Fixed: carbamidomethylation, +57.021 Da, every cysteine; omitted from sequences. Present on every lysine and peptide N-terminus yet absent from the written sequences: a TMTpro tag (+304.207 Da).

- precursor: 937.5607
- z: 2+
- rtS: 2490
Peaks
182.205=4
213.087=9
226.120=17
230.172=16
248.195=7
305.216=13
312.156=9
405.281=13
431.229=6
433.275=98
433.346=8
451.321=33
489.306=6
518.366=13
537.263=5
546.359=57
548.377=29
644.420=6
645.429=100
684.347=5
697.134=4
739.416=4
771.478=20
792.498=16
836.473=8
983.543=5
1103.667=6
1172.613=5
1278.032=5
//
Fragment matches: 451.321 y1+ +K; 548.377 y2+ +P; 645.429 y3+ +P; 792.498 y4+ +F; 433.275 b1+ +Q; 546.359 b2+ +I; 771.478 b4+ +PQ; 983.543 b6+ +PD; 405.281 a1+; 518.366 a2+; 213.087 int. PD; 226.120 int. PQ; 312.156 int. PDV; 305.216 whole tag
Best candidate: QIPQPDVFPPK
Estimated probability: 0.99
Mods: only the fixed ones; Formula: C76[13C]14H142N16[15N]4O22; Precursor error: +5.9 ppm; Intensity explained: 82%; Organism: Mus musculus; Observed mass: 1873.107 Da; Order not fixed by the main ion series: P3-Q4, P5-D6

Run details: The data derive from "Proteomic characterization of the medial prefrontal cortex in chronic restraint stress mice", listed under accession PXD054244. Material from Mus musculus was analysed. Conditions of this sample: material: medial prefrontal cortex. The peptides result from digestion with trypsin. MS/MS acquired on Orbitrap Fusion Lumos.